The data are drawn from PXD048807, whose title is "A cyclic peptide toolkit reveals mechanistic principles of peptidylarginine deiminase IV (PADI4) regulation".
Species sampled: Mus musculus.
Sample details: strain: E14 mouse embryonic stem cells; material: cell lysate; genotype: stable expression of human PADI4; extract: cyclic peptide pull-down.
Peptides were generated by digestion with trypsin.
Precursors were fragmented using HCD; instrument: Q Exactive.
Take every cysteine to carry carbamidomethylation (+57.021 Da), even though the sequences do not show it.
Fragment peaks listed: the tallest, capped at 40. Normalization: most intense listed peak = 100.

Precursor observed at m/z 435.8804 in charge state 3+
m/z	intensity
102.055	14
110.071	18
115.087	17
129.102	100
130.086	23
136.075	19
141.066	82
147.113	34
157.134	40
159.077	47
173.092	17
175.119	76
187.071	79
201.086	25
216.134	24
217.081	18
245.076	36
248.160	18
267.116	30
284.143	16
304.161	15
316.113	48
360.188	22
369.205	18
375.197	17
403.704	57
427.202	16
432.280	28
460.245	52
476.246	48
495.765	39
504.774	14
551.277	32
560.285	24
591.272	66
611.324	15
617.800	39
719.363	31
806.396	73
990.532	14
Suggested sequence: ADEALSKDTAER, probability 99%
Elemental formula: C52H88N16O23
Error: -1.1 ppm
Explained intensity: 65%
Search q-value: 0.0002
Protein: DNA mismatch repair protein Msh6 (Msh6, P54276)
Residues the ladder does not order: none
Peak assignments:
102.055: imm. E
159.077: a(2)
173.092: int. TA
175.119: y(1)
187.071: b(2)
201.086: int. EA
216.134: int. SK
217.081: int. DT
245.076: int. DE
304.161: y(2)
316.113: b(3)
360.188: y(6)²⁺
375.197: y(3)
403.704: y(7)²⁺
460.245: y(8)²⁺
476.246: y(4)
495.765: y(9)²⁺
551.277: y(10)-H2O²⁺
560.285: y(10)²⁺
591.272: y(5)
617.800: y(11)²⁺
719.363: y(6)
806.396: y(7)
990.532: y(9)